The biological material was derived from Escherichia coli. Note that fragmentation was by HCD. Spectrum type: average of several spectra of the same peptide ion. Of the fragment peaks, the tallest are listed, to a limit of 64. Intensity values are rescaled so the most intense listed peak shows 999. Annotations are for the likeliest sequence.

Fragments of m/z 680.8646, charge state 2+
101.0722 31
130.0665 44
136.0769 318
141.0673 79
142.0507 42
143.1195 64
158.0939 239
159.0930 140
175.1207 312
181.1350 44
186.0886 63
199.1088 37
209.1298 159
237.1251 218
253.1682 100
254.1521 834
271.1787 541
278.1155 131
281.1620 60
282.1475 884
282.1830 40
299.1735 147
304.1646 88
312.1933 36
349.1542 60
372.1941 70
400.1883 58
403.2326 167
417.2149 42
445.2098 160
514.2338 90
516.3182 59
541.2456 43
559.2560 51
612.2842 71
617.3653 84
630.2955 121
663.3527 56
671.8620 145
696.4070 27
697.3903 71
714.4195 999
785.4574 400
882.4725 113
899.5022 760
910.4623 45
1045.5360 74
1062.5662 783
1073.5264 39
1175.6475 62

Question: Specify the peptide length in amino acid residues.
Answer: The peptide is 11 residues long.

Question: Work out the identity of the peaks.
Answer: y1 (175.12), y2 (304.16), y3 (403.23), y4 (516.32), y5 (617.37), y6 (714.42), y7 (785.46), y8 (899.50), y9 (1062.57), y10 (1175.65), b1 (186.09), b2 (299.17), y6-H2O (696.41), y6-NH3 (697.39), y8-NH3 (882.47), y9-NH3 (1045.54), b2-H2O (281.16), b2-NH3 (282.15), b3-NH3 (445.21), b4-NH3 (559.26), b5-NH3 (630.30), a1 (158.09), a2 (271.18), p-H2O(2+) (671.86), int PT (199.11), int YN (278.12), int PTI (312.19), int YNA (349.15), Q immonium (101.07), Y immonium (136.08)

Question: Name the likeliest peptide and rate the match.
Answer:
- (+57.02)-QLYNAPTIVER	confident, 99%

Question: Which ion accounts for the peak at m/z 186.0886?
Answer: The ion at m/z 186.0886 is b1, corresponding to the first residue (Q), charge 1+.